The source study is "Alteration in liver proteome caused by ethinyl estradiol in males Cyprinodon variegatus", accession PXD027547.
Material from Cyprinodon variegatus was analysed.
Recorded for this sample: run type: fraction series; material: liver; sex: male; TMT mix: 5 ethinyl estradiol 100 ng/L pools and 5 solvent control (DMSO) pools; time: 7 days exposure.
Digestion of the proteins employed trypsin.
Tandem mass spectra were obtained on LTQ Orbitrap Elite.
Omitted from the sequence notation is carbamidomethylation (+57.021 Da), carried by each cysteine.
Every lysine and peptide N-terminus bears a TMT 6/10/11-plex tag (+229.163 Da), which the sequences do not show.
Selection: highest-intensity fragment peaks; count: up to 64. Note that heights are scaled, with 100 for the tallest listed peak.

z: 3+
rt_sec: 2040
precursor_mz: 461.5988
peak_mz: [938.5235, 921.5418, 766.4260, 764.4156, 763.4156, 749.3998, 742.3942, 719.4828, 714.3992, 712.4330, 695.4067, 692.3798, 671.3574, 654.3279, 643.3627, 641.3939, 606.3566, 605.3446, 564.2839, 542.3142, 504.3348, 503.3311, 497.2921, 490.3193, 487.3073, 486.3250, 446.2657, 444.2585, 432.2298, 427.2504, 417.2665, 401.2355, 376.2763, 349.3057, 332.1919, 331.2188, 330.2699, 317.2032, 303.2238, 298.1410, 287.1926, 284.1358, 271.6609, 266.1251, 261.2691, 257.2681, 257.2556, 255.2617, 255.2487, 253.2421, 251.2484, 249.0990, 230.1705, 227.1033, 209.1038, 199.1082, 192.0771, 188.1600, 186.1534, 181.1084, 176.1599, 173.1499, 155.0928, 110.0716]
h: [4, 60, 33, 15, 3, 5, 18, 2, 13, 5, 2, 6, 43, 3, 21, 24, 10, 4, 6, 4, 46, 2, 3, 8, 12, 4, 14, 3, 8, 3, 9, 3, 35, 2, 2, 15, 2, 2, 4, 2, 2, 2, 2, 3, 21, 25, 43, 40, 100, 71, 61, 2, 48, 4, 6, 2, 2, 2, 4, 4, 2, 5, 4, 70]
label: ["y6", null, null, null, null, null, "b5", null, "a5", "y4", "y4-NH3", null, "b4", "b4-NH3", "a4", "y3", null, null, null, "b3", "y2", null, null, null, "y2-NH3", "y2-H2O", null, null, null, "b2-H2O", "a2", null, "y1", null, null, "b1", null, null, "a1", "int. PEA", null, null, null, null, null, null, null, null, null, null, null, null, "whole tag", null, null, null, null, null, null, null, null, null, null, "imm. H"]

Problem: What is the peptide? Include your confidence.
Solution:
1. TNPEAHQK	firm, 99%

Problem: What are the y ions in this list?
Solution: y1, y2, y3, y4 and y6.